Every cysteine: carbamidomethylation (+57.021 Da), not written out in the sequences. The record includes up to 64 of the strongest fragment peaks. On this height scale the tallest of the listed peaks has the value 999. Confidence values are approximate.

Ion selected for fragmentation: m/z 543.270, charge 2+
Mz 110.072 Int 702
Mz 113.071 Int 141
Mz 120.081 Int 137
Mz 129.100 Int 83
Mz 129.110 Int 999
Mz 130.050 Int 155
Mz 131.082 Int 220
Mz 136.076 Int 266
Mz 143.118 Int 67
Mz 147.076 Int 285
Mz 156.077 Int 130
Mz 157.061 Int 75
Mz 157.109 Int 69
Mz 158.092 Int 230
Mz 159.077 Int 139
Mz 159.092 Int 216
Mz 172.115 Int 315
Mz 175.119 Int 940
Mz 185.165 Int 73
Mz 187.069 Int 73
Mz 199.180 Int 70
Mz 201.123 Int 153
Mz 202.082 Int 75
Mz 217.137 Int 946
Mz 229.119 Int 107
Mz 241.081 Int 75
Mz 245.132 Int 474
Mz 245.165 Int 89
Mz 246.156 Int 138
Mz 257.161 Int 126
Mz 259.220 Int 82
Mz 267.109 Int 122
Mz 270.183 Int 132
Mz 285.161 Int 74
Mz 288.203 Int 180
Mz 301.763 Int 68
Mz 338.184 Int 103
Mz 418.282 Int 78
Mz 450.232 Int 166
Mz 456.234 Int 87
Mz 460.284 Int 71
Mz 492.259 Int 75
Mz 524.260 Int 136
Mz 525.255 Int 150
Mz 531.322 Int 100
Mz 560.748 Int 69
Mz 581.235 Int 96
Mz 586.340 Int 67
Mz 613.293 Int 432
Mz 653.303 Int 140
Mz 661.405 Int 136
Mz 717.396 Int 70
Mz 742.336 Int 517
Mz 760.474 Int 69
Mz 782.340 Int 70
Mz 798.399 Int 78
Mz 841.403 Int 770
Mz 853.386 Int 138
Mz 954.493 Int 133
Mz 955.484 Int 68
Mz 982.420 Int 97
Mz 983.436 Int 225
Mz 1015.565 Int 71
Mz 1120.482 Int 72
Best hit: MLVEYSTSR
Chance of being right: 99%
Intensity explained: 40% | Specificity: one end was not made by the enzyme | Order not fixed by the main ion series: S6-S8
Marked peaks: 136.076 (Imm-Y) | 157.109 (y1-H2O) | 158.092 (y1-NH3) | 175.119 (y1) | 217.137 (a2) | 245.132 (b2) | 450.232 (y4) | 613.293 (y5) | 742.336 (y6) | 841.403 (y7) | 954.493 (y8)

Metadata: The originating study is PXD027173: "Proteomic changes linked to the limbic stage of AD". Species: Homo sapiens. Conditions of this sample: material: brain tissue, entorhinal cortex; clinical group: Alzheimer's disease (Braak stage III-IV); extract: NAS-d3 chemical acetylation, unenriched peptides (global proteome and acetylome). Enzyme used for proteolysis: trypsin. Setup: Q Exactive HF, HCD.